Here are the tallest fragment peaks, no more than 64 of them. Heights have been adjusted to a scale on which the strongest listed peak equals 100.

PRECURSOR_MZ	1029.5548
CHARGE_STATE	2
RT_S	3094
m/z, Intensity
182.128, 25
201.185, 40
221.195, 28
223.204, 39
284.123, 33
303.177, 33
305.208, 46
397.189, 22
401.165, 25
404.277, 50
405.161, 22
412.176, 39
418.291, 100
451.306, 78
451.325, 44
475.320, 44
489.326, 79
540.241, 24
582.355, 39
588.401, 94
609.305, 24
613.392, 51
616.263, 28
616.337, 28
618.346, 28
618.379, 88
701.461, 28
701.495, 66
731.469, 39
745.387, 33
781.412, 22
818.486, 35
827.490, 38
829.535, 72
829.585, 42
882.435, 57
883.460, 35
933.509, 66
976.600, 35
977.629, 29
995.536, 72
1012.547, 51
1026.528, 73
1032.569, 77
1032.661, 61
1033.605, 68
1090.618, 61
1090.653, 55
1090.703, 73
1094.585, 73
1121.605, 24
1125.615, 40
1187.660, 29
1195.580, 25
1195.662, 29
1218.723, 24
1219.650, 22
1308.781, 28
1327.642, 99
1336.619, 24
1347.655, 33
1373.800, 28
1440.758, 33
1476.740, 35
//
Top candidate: [iTRAQ8plex]-LAEISDVWEEMK[iTRAQ8plex]
Confidence: very high, 99%
Modified residues: an iTRAQ 8-plex tag on the N-terminus and an iTRAQ 8-plex tag on K12
Molecular formula: C78[13C]14H148N20[15N]2O28S
Share of listed intensity explained: 30%
Protein match: Spectrin beta chain (SPTBN1, A0ABI7VQT8)
Protein positions: 1037-1048
Protein's organism: Felis catus
Neutral mass: 2057.095 Da
Order not shown by the fragments: W8-E10
Identified fragments: 451.325 y1; 582.355 y2; 1026.528 y5; 1327.642 y8; 1440.758 y9; 418.291 b1; 489.326 b2; 618.379 b3; 731.469 b4; 818.486 b5; 933.509 b6; 1032.569 b7; 1476.740 b10; 305.208 whole tag

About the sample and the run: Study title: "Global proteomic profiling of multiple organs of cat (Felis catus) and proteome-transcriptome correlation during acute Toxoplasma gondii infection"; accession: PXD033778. Organism: Felis catus. Sample details: time: 7 days post-infection. The proteins underwent trypsin digestion. Which instrument? TripleTOF 5600.